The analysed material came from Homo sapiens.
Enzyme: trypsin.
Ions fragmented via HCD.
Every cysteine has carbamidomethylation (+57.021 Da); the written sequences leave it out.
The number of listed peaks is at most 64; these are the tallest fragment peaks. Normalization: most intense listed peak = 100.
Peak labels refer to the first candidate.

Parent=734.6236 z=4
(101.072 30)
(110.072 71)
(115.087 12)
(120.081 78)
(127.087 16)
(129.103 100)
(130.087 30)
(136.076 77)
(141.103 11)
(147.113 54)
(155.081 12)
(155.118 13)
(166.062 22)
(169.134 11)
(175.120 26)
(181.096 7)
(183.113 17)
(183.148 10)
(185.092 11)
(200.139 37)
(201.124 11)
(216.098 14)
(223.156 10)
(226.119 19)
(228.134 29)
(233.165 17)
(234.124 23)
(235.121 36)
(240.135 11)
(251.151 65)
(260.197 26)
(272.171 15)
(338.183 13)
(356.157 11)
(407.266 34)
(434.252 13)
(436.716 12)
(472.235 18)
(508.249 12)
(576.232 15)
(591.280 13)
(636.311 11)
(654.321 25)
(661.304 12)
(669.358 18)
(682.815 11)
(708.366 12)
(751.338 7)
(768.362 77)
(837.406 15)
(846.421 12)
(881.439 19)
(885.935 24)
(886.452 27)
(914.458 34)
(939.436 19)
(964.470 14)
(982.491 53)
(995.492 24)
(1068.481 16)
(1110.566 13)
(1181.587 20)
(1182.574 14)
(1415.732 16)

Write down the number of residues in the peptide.
It contains 27 residues.

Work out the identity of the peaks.
ion	m/z
y1	147.113
y2	260.197
y3	407.266
y5	669.358
y8	982.491
y9	1110.566
y12	1415.732
y12++	708.366
y15++	837.406
y16++	885.935
y17++	914.458
b2	251.151
b3	338.183
b6	654.321
b7	768.362
b8	881.439
b9	995.492
y1-H2O	129.103
y1-NH3	130.087
y8-H2O	964.470
b5-H2O	508.249
b6-H2O	636.311
b7-NH3	751.338
a2	223.156
internal GP-CO	127.087
internal GP	155.081
internal PS	185.092
internal AK	200.139
internal SQ	216.098
internal NI	228.134
internal PH	235.121
internal PSGN	356.157
internal PHAK	434.252
internal PTDFD	576.232
Q immonium	101.072
H immonium	110.072
F immonium	120.081

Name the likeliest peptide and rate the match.
1. LHSTSQNINLGPSGNPHAKPTDFDFLK 99%

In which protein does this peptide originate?
Serine/threonine-protein kinase Sgk3 (SGK3, Q96BR1), residues 140 to 166.